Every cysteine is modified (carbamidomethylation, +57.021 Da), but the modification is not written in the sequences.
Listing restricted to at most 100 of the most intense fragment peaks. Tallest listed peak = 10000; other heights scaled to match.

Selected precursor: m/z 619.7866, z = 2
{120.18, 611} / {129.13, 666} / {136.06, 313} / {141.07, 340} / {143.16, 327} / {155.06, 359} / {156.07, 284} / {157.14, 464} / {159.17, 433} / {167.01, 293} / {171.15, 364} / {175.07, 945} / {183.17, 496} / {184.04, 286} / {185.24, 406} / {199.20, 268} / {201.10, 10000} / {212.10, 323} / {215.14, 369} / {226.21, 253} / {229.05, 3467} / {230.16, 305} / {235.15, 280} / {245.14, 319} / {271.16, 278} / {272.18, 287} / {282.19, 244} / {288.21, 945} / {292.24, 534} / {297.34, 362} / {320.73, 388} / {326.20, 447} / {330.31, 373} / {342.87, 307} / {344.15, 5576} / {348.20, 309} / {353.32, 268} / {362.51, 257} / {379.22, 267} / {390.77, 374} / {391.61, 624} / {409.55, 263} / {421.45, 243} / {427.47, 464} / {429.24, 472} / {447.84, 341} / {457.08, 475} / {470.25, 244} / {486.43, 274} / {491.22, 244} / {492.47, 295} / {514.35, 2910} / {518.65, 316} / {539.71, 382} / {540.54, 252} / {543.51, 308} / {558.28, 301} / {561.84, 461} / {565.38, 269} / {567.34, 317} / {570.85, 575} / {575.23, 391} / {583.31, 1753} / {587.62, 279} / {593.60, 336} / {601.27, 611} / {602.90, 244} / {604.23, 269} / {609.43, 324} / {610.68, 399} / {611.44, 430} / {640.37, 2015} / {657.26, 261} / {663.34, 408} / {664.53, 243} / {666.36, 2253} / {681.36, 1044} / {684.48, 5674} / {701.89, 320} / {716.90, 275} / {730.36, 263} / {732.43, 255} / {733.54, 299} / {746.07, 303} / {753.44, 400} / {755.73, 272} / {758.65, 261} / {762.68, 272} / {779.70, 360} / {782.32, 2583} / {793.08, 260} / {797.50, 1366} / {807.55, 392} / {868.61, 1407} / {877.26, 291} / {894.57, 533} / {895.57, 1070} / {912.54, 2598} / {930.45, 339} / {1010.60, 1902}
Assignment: DLDITS[+79.9663]PELR (very strong, 99%)
Modified residues: phosphorylation on S6 | Calculated mass: 1237.5591 Da | Mass error: -0.4 ppm | Cleavages seen: 7 of 9 | Protein's organism: Homo sapiens | Neutral mass: 1237.559 Da | Residues whose order the peaks leave open: D1-L2, P7-E8
Assigned peaks: y1 175.07 | a2 201.10 | b2 229.05 | y2 288.21 | b3-18 326.20 | b3 344.15 | a4 429.24 | y4 514.35 | b5 558.28 | y5-98 583.31 | y5-18 663.34 | y5 681.36 | y6-98 684.48 | y6 782.32 | y7-98 797.50 | y7 895.57 | y8-98 912.54 | y8 1010.60

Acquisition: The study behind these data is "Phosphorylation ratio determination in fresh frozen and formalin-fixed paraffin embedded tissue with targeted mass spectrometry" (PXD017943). This one is from Homo sapiens. Recorded for this sample: material: formalin-fixed paraffin-embedded brain tissue; clinical group: glioblastoma multiforme. The instrument used was Orbitrap Fusion Lumos. Low-resolution MS/MS; allow 0.5 m/z on fragment masses.